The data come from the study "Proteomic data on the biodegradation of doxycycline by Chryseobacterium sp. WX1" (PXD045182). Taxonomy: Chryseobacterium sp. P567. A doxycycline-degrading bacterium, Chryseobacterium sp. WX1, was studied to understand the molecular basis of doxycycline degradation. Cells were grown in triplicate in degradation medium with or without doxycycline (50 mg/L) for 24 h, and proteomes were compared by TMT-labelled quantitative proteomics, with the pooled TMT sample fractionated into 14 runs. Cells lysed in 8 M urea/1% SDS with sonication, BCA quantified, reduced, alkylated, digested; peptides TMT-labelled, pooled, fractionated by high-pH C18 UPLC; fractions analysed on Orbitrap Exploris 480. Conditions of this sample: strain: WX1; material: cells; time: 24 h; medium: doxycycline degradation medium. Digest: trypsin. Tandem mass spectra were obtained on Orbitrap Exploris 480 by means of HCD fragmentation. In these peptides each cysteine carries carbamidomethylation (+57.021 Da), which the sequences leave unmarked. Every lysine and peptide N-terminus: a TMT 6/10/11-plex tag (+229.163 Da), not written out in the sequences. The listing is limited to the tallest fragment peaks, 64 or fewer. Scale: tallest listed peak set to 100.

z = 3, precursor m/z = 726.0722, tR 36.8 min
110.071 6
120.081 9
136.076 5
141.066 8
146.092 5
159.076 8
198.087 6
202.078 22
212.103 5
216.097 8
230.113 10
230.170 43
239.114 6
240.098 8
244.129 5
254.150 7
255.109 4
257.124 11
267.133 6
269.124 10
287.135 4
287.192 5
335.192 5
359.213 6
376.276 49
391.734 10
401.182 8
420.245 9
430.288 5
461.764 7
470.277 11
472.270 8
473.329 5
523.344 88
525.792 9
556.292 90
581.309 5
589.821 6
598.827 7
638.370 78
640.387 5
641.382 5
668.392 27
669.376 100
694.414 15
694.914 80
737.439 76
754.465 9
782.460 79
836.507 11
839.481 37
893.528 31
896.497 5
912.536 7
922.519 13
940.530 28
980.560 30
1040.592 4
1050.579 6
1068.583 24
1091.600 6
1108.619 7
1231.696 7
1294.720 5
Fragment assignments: 376.276 [y1 +K], 523.344 [y2 +F], 638.370 [y3 +D], 737.439 [y4 +V], 836.507 [y5 +V], 893.528 [y6 +G], 980.560 [y7 +S], 1108.619 [y8 +Q], 287.192 [b1 +G], 556.292 [b4 +PGD], 669.376 [b5 +I], 782.460 [b6 +L], 839.481 [b7 +G], 940.530 [b8 +T], 1068.583 [b9 +Q], 1091.600 [y8-NH3], 922.519 [b8-H2O], 1050.579 [b9-H2O], 641.382 [a5], 754.465 [a6], 912.536 [a8], 1040.592 [a9], 141.066 [int. GT-H2O], 159.076 [int. GT], 198.087 [int. QS-H2O], 212.103 [int. TQ-H2O], 216.097 [int. QS], 230.113 [int. TQ], 244.129 [int. SGV], 257.124 [int. QQ], 269.124 [int. GTQ-H2O], 287.135 [int. GTQ], 120.081 [Imm-F], 230.170 [tag ion]
Leading candidate: GPGDILGTQQSGVVDFK 99%
Mods: only the fixed ones | Calculated mass: 2175.1941 Da | Intensity explained: 74% | Bond coverage: 14 of 16